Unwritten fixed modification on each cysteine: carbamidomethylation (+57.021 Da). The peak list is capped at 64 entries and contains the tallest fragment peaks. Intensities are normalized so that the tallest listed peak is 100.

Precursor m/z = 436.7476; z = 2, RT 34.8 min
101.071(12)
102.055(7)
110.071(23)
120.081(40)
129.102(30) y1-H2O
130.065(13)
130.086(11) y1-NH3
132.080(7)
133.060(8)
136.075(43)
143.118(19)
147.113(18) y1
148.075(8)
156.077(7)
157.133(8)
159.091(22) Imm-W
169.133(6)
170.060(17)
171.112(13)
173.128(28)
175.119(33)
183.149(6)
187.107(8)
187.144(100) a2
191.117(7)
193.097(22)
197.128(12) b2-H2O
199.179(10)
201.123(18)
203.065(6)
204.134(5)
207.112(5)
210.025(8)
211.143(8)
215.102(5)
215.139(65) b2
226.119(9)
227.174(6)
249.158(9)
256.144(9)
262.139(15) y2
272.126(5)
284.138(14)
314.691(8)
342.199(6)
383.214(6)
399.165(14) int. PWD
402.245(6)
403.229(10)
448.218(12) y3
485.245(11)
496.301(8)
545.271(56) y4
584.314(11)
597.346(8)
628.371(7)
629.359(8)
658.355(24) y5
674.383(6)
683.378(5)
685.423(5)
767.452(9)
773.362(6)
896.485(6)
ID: TLLPWDK [favoured]; alternatively TLIPWDK [outside chance]
The sequence fits with Ile and with Leu.
Neutral mass: 871.481 Da

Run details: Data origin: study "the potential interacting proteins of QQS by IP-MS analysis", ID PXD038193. The sample was sourced from Arabidopsis thaliana. Recorded for this sample: material: anthers; time: flower stage 12-15; genotype: wild type; extract: anti-FLAG immunoprecipitation. The digestion used trypsin. How were the spectra acquired? On LTQ, using HCD.